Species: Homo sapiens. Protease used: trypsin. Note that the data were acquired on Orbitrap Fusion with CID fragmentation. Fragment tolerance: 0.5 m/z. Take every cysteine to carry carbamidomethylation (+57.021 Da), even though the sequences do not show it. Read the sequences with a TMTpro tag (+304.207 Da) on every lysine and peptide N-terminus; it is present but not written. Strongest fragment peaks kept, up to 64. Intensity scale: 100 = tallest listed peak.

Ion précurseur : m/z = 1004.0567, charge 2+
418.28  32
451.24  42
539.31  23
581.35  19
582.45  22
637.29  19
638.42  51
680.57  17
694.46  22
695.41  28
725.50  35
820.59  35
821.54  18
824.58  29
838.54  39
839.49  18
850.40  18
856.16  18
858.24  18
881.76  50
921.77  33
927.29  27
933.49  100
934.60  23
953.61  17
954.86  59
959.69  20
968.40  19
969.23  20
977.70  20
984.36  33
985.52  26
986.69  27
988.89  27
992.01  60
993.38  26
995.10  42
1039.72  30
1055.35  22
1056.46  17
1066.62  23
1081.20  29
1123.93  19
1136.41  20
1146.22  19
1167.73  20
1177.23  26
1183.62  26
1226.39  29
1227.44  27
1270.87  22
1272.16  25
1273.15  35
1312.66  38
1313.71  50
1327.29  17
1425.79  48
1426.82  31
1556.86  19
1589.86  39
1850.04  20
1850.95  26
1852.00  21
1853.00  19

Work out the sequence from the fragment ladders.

At charge 2+, a precursor m/z of 1004.0567 gives a neutral mass of 2006.099 Da.

The y ions, taken from the C-terminus, build up from water plus a proton (19.018):
y1 451.24: +432.22 = K(+304.21)
y2 582.45: +131.21 = M
y3 695.41: +112.96 = L/I
y4 824.58: +129.17 = E
y5 953.61: +129.03 = E
y6 1066.62: +113.01 = L/I
y8 1313.71: +247.09 = a mass that would fit C(+57.02) + S
y10 1589.86: +276.15 = a mass that would fit E + F, or E + M(+15.99), or L/I + Y
Beyond the last y ion, up to the whole peptide (MH+): 417.25 = L/I with the terminal +304.21

b series, read from the N-terminus, starting from a proton (1.007):
b1 418.28: +417.27 = L/I with the terminal +304.21
b2 581.35: +163.07 = Y
b3 694.46: +113.11 = L/I
b ion 1183.62: +489.16 = a mass that would fit G + K(+304.21)
b ion 1312.66: +129.04 = E
b ion 1425.79: +113.13 = L/I
b ion 1556.86: +131.07 = M
From the final b ion to the full peptide (MH+, water subtracted): 432.24 = K(+304.21)

These singly charged ions give only part of the sequence: LYL[247.09 Da]LEELMK. Any L could be I.

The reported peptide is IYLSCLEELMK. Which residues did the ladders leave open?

Gap 247.09 -> SC(cam) (247.063)
Calculated mass 2006.108 Da; observed 2006.099 Da.

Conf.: 0.99
What each peak is: 418.28 b1 | 451.24 y1 | 581.35 b2 | 582.45 y2 | 694.46 b3 | 695.41 y3 | 824.58 y4 | 953.61 y5 | 995.10 precursor-H2O++ | 1066.62 y6 | 1183.62 b7 | 1312.66 b8 | 1313.71 y8 | 1425.79 b9 | 1556.86 b10 | 1589.86 y10